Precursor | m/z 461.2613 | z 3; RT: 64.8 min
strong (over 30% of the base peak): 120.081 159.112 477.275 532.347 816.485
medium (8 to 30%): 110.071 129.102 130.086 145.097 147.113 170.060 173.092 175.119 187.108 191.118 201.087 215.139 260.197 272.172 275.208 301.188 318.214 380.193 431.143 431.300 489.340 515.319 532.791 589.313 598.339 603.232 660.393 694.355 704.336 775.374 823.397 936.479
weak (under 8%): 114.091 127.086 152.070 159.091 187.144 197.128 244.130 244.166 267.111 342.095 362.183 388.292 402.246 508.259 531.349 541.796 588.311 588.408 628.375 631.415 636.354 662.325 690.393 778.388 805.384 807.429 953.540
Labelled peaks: 147.113 = y1, 260.197 = y2, 187.144 = y3++, 531.349 = y5, 660.393 = y6, 816.485 = y8, 953.540 = y9, 477.275 = y9++, 541.796 = y10++, 598.339 = y11++, 187.108 = b2, 129.102 = y1-H2O, 130.086 = y1-NH3, 532.791 = y10-H2O++, 159.112 = a2, 362.183 = internal LEH-H2O, 380.193 = internal LEH, 110.071 = immonium H
Peptide: SVLEHGVETGIIK (almost certain, 99%)
Mods: none | Elemental formula: C61H104N16O20 | Calculated mass: 1380.7613 Da | Precursor error: +0.6 ppm | Intensity explained: 41% | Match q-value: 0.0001 | Protein: Cytochrome bc1 complex cytochrome b subunit (qcrB, P9WP37) | Taxon: Mycobacterium tuberculosis

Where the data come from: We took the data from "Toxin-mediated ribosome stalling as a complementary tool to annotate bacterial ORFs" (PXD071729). Taxonomy: Mycobacterium tuberculosis H37Rv. Enzyme: trypsin. Measurements were performed with Orbitrap Eclipse as the instrument.